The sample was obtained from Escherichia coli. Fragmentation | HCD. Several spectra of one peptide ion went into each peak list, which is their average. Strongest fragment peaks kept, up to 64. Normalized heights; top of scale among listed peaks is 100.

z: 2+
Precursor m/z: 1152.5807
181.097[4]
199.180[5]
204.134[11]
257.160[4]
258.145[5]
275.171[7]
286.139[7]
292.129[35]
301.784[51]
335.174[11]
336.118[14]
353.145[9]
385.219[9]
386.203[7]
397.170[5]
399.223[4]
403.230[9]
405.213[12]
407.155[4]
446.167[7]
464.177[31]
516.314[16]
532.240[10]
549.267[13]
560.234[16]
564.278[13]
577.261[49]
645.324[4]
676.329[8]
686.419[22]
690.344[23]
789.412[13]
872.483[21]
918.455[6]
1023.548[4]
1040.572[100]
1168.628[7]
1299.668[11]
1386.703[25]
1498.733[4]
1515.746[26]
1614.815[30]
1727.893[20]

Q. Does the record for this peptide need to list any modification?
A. No, none.

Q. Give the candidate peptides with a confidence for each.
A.
  GDYQIIVESMQPAGEGLLQQK, probability 0.99

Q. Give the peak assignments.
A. 275.171 is y2, 403.230 is y3, 516.314 is y4, 686.419 is y6, 872.483 is y8, 1040.572 is y10, 1168.628 is y11, 1299.668 is y12, 1386.703 is y13, 1515.746 is y14, 1614.815 is y15, 1727.893 is y16, 336.118 is b3, 464.177 is b4, 577.261 is b5, 690.344 is b6, 789.412 is b7, 918.455 is b8, 257.160 is y2-H2O, 258.145 is y2-NH3, 385.219 is y3-H2O, 386.203 is y3-NH3, 1023.548 is y10-NH3, 446.167 is b4-H2O, 560.234 is b5-NH3, 549.267 is a5, 292.129 is int(YQ), 405.213 is int(YQI), 407.155 is int(DYQ)

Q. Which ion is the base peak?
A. At m/z 1040.572 the ion is y10, which denotes the last 10 residues (PAGEGLLQQK), charge 1+.